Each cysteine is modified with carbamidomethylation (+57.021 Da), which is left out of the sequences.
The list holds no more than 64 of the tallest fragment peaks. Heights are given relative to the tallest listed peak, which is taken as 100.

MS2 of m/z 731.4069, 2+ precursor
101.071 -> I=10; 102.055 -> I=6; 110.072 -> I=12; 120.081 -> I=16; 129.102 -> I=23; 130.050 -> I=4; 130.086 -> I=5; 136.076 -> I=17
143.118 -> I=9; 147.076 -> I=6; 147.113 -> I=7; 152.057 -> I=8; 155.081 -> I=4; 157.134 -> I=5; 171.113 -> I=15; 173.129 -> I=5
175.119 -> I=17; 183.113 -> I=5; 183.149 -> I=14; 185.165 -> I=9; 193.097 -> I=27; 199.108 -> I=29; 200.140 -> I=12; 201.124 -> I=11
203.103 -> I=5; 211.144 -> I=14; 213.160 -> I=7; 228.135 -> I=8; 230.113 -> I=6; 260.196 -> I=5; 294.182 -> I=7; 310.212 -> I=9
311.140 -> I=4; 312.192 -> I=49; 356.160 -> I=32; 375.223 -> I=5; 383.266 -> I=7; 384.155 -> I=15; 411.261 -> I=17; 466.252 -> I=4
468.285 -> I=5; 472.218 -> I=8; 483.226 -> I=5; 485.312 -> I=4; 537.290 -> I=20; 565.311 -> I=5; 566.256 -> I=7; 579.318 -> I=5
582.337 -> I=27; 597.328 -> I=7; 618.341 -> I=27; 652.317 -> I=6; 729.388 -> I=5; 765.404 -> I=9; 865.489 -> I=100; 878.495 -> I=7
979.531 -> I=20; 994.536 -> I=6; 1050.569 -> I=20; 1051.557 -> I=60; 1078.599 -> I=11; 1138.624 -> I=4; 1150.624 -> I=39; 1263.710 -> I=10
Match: EPLANLLNERHR 65%
Measured neutral mass: 1460.799 Da
Interpreted peaks: 102.055 (a1); 110.072 (Imm-H); 175.119 (y1); 183.149 (internal-PL-CO); 199.108 (a2); 200.140 (internal-NL-CO); 211.144 (internal-PL); 228.135 (internal-NL); 312.192 (a3); 468.285 (y3); 579.318 (y4-H2O); 597.328 (y4); 618.341 (y10^2); 865.489 (b8); 994.536 (b9); 1051.557 (y8); 1150.624 (b10)

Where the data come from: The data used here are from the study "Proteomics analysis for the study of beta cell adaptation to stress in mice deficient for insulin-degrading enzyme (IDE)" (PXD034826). Organism of origin: Mus musculus. enzyme=trypsin. Measured on timsTOF. Fragments with a clear isotope pattern were recalculated as singly charged ions.